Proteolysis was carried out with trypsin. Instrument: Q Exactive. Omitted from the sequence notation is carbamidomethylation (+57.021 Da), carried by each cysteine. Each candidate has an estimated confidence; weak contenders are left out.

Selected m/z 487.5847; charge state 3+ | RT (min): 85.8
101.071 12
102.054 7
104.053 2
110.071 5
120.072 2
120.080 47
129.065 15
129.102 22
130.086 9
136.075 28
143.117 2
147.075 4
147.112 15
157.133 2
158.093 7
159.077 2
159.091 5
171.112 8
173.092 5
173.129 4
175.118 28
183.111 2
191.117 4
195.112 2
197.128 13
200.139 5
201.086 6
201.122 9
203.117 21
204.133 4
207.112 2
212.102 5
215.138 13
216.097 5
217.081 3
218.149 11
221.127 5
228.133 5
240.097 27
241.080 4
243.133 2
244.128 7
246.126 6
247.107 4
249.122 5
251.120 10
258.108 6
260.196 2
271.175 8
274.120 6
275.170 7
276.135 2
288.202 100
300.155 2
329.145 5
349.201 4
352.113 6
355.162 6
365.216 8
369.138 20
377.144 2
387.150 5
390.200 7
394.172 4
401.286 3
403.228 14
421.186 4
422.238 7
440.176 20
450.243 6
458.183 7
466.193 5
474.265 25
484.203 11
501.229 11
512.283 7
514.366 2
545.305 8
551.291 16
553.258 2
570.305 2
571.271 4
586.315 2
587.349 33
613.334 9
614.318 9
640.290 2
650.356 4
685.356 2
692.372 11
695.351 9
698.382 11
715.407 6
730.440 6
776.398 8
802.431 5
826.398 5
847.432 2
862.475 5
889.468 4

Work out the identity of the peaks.
y1 +K 147.11 | y2 +A 218.15 | y3 +F 365.22 | y3(2+) 183.11 | y4 +F 512.28 | y5 +T 613.33 | y6 +Y 776.40 | y7 +A 847.43 | b2 +KD 244.13 | b4 +EQ 501.23 | b4(2+) 251.12 | b5 +I 614.32 | b6 +A 685.36 | y1-18 129.10 | y1-17 130.09 | y2-18 200.14 | y2-17 201.12 | b3-18 355.16 | b4-17 484.20 | a5 586.32 | Imm-Q 101.07 | Imm-E 102.05 | Imm-F 120.08 | Imm-Y 136.08

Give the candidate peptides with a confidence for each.
1. KDEQIAYTFFAK, very strong, 99%
Apparently also in the isolation window: EQEALSSQLADLR [z=3] - y1 175.12 | b2 258.11 | y2 288.20 | b3 387.15 | y3 403.23 | b4 458.18 | y4 474.27 | b5 571.27 | y5 587.35 | y6 715.41 | y8 889.47